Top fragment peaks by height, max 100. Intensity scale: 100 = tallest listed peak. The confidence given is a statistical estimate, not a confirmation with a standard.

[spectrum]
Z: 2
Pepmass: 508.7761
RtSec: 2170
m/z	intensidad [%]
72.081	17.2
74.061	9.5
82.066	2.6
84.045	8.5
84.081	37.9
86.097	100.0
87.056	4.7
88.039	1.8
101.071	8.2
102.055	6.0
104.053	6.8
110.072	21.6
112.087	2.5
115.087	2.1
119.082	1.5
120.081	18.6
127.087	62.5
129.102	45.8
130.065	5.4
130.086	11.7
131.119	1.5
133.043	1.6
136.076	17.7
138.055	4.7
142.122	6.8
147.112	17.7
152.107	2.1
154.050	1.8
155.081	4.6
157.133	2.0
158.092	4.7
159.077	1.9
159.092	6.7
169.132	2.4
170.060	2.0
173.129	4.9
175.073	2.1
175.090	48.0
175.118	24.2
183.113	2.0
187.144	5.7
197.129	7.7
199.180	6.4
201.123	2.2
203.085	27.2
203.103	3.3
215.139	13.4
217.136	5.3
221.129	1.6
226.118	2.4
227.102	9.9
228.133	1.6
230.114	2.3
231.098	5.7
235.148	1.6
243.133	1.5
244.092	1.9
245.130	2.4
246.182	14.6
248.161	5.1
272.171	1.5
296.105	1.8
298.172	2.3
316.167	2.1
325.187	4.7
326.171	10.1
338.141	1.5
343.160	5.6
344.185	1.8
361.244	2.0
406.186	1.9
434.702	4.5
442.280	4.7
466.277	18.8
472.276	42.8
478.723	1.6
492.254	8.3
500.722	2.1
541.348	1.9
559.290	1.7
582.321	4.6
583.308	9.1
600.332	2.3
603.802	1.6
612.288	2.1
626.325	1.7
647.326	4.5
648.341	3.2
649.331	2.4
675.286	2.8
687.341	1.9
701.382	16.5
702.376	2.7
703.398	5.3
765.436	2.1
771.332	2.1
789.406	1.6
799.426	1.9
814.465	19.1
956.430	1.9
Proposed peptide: AMLTQPEVK (0.99)
Modified residues: none | Calculated mass: 1015.5372 Da | Error: +0.4 ppm | Share of listed intensity explained: 54% | Bonds covered: 6 of 8 | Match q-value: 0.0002 | Neutral mass: 1015.538 Da | Stretches of unproven order: A1-M2, P6-E7
Explained peaks:
* 147.112 = y(1)
* 246.182 = y(2)
* 472.276 = y(4)
* 600.332 = y(5)
* 701.382 = y(6)
* 814.465 = y(7)
* 203.085 = b(2)
* 316.167 = b(3)
* 129.102 = y(1)-18
* 130.086 = y(1)-17
* 582.321 = y(5)-18
* 583.308 = y(5)-17
* 175.090 = a(2)
* 326.171 = int(PEV)
* 72.081 = imm. V
* 74.061 = imm. T
* 84.045 = imm. E-18
* 84.081 = imm. K-17
* 86.097 = imm. L/I
* 101.071 = imm. Q
* 102.055 = imm. E
* 104.053 = imm. M

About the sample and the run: The sample was taken from Dreissena polymorpha. Proteolysis was carried out with trypsin. Data acquired on Q Exactive.